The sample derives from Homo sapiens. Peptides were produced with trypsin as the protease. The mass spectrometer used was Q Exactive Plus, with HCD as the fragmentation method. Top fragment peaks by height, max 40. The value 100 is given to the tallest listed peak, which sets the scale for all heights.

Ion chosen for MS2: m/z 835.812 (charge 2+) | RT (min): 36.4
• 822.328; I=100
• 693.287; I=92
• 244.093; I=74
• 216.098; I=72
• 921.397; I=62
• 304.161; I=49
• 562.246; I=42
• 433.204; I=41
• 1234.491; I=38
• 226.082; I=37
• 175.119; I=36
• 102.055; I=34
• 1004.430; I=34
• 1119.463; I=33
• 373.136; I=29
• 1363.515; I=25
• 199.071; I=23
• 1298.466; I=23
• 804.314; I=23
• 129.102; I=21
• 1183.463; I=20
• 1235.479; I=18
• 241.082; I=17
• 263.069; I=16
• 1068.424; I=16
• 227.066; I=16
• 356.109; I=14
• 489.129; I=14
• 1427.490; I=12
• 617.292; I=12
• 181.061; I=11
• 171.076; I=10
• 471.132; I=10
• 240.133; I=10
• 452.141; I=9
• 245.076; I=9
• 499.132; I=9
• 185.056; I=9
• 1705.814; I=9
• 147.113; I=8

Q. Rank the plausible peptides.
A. NEEDDM(+15.99)VEMEEER
Est. probability: 99%

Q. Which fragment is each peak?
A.
mz,ion
822.328,y6
693.287,y5
244.093,b2
216.098,a2
921.397,y7
304.161,y2
562.246,y4
433.204,y3
1234.491,y10-CH4SO
226.082,b2-H2O
175.119,y1
102.055,imm E
1004.430,y8-CH4SO
1119.463,y9-CH4SO
373.136,b3
804.314,y6-H2O
1183.463,y9
263.069,int(DM(+15.99))
1068.424,y8
227.066,b2-NH3
356.109,b3-NH3
471.132,b4-NH3
245.076,int(ED)